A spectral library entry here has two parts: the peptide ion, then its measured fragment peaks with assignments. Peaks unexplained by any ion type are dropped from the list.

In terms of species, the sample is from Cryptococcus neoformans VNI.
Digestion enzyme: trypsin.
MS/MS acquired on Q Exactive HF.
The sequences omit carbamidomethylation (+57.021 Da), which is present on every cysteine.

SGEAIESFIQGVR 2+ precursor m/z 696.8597
> 60.045 <4> "a(1)"
> 72.081 <51> "immonium V"
> 84.045 <5> "immonium E-H2O"
> 86.097 <84> "immonium L/I"
> 101.071 <5> "immonium Q"
> 102.055 <23> "immonium E"
> 120.081 <12> "immonium F"
> 145.061 <27> "b(2)"
> 157.133 <10> "int. AI-CO"
> 175.119 <26> "y(1)"
> 185.128 <18> "int. AI"
> 187.071 <8> "int. GE"
> 201.087 <35> "int. EA"
> 215.139 <6> "int. IE-CO"
> 243.134 <7> "int. IE"
> 256.092 <5> "b(3)-H2O"
> 258.108 <11> "int. GEA"
> 274.103 <53> "b(3)"
> 274.187 <4> "y(2)"
> 314.171 <5> "int. EAI"
> 327.130 <13> "b(4)-H2O"
> 331.208 <33> "y(3)"
> 345.140 <100> "b(4)"
> 430.229 <29> "a(5)"
> 440.213 <5> "b(5)-H2O"
> 458.224 <29> "b(5)"
> 459.267 <27> "y(4)"
> 572.351 <23> "y(5)"
> 587.265 <7> "b(6)"
> 719.421 <13> "y(6)"
> 806.452 <25> "y(7)"
> 935.490 <12> "y(8)"
Confidence in the match: very high, 99%

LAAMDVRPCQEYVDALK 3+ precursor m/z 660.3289
> 70.066 <5> "immonium P"
> 72.081 <6> "immonium V"
> 84.081 <2> "immonium K-NH3"
> 86.097 <100> "immonium L/I"
> 101.071 <1> "immonium Q"
> 104.053 <2> "immonium M"
> 115.087 <2> "int. AA-CO"
> 129.102 <4> "y(1)-H2O"
> 130.086 <2> "y(1)-NH3"
> 136.076 <2> "immonium Y"
> 143.081 <2> "int. AA"
> 147.113 <7> "y(1)"
> 157.133 <59> "a(2)"
> 175.090 <6> "int. AM-CO"
> 185.128 <76> "b(2)"
> 187.107 <2> "int. DV-CO"
> 203.085 <3> "int. AM"
> 215.102 <2> "int. DV"
> 256.165 <23> "b(3)"
> 260.197 <4> "y(2)"
> 286.139 <1> "int. VDA"
> 318.111 <1> "int. AMD"
> 331.234 <7> "y(3)"
> 387.206 <2> "b(4)"
> 446.259 <2> "y(4)"
> 502.236 <1> "b(5)"
> 708.388 <1> "y(6)"
> 739.376 <3> "y(12)++"
> 739.877 <5> "y(12)++ isotope"
> 796.889 <4> "y(13)++"
> 897.923 <3> "y(15)++"
Confidence in the match: very high, 99%

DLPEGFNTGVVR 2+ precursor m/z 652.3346
> 70.066 <30> "immonium P"
> 72.081 <7> "immonium V"
> 84.045 <1> "immonium E-H2O"
> 86.097 <51> "immonium L/I"
> 87.056 <1> "immonium N"
> 88.040 <2> "a(1)"
> 102.055 <1> "immonium E"
> 120.081 <6> "immonium F"
> 158.092 <2> "y(1)-NH3"
> 175.119 <9> "y(1)"
> 199.108 <10> "int. PE-CO"
> 201.123 <39> "a(2)"
> 227.102 <24> "int. PE"
> 229.118 <14> "b(2)"
> 234.124 <3> "int. FN-CO"
> 262.118 <2> "int. FN"
> 274.187 <3> "y(2)"
> 284.124 <5> "int. PEG"
> 326.169 <3> "b(3)"
> 430.276 <4> "y(4)"
> 431.192 <1> "int. PEGF"
> 529.274 <4> "y(10)-H2O++"
> 531.324 <3> "y(5)"
> 538.280 <100> "y(10)++"
> 594.820 <1> "y(11)++"
> 645.366 <7> "y(6)"
> 792.436 <2> "y(7)"
> 849.456 <7> "y(8)"
Confidence in the match: very high, 99%

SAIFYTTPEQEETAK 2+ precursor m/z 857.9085
> 86.097 <93> "immonium L/I"
> 101.071 <7> "immonium Q"
> 120.080 <13> "immonium F"
> 129.102 <12> "y(1)-H2O"
> 136.075 <6> "immonium Y"
> 147.112 <12> "y(1)"
> 159.076 <10> "b(2)"
> 272.160 <100> "b(3)"
> 283.144 <12> "int. FY-CO"
> 311.138 <18> "int. FY"
> 319.196 <6> "y(3)"
> 391.233 <17> "a(4)"
> 401.216 <13> "b(4)-H2O"
> 419.228 <51> "b(4)"
> 554.295 <8> "a(5)"
> 564.279 <10> "b(5)-H2O"
> 582.292 <10> "b(5)"
> 683.341 <8> "b(6)"
Confidence in the match: very high, 99%